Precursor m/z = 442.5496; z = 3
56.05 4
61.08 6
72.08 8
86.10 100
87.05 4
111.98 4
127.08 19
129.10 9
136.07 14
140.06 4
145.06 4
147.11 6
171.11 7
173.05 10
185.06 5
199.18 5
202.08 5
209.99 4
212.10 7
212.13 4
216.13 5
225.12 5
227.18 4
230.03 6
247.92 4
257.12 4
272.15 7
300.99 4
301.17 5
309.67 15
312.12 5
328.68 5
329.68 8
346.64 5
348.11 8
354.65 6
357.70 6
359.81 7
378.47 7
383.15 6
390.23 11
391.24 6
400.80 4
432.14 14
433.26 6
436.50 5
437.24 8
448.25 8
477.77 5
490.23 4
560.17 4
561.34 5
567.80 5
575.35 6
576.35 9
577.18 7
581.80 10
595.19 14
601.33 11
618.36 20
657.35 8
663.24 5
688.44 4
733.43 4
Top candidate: DGGSDYLGK[Carbamyl]GVSK
Confidence: 90%
Next best: n/a
Mods: carbamylation on K9; Molecular formula: C55H88N16O22; Calculated mass: 1324.6259 Da; Precursor error: +0.8 ppm; Protein: phosphopyruvate hydratase (L484_003561, W9RDF9); Protein positions: 53-65; Order taken from the database: D1-G2, G3-D5, G10-K13
Peak annotations: 72.08 = imm V | 86.10 = imm L/I | 129.10 = y1-H2O | 136.07 = imm Y | 145.06 = a2 | 173.05 = b2 | 202.08 = a3 | 301.17 = y6-NH3 2+ | 390.23 = y4 | 432.14 = b5 | 561.34 = y5 | 577.18 = b6-H2O | 595.19 = b6 | 601.33 = y6-NH3 | 618.36 = y6

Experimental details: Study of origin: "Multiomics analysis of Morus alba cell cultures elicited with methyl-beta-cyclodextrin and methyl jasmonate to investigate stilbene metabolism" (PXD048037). Species: Morus alba. Sample details: material: suspension culture cells; extract: total protein, phenol extraction, tryptic digest. Proteins were cut into peptides with trypsin. The instrument was 6550 iFunnel Q-TOF LC/MS, and the fragmentation method was CID.